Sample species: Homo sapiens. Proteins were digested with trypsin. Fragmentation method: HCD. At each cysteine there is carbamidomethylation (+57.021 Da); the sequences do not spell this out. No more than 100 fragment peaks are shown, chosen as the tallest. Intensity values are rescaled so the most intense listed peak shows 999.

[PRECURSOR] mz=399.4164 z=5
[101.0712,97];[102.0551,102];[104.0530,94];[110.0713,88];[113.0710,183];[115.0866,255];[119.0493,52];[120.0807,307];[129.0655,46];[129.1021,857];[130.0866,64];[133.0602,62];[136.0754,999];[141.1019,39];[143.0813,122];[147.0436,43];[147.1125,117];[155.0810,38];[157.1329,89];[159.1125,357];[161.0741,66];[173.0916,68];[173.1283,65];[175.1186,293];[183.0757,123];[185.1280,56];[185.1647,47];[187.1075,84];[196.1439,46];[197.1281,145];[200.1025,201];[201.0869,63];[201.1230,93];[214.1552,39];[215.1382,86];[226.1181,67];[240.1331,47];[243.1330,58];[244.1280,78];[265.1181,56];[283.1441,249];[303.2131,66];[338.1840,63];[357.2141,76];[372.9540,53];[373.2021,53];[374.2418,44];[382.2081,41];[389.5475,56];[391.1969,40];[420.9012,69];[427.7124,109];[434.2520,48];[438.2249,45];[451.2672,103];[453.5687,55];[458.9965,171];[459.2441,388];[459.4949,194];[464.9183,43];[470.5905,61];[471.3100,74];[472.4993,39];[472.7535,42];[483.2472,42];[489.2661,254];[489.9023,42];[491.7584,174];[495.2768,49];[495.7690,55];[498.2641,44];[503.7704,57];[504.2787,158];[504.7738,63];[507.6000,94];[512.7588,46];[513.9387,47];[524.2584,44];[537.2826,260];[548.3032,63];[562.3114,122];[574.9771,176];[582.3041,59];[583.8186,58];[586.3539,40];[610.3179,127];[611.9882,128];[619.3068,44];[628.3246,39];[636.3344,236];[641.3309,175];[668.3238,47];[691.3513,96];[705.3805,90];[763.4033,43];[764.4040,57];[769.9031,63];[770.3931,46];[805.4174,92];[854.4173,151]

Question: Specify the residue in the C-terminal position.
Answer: The residue is arginine (R).

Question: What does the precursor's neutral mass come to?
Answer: In daltons, 1992.046, from (m/z − 1.00728) × 5.

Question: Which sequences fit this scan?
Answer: AAQIAEKDAIKYEQMKR, high

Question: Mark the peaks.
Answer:
101.07,Imm-Q
102.06,Imm-E
104.05,Imm-M
115.09,a2
136.08,Imm-Y
143.08,b2
175.12,y1
303.21,y2
389.55,y9^3
427.71,y6^2
434.25,y3
470.59,y11^3
483.25,y7-NH3^2
491.76,y7^2
537.28,y13^3
548.30,y8^2
562.31,y4
574.98,y14^3
583.82,y9^2
641.33,y10^2
691.35,y5
705.38,y11^2
769.90,y12^2
805.42,y13^2
854.42,y6

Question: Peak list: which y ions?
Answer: y1, y2, y3, y4, y5, y6, y7, y8, y9, y10, y11, y12, y13 and y14.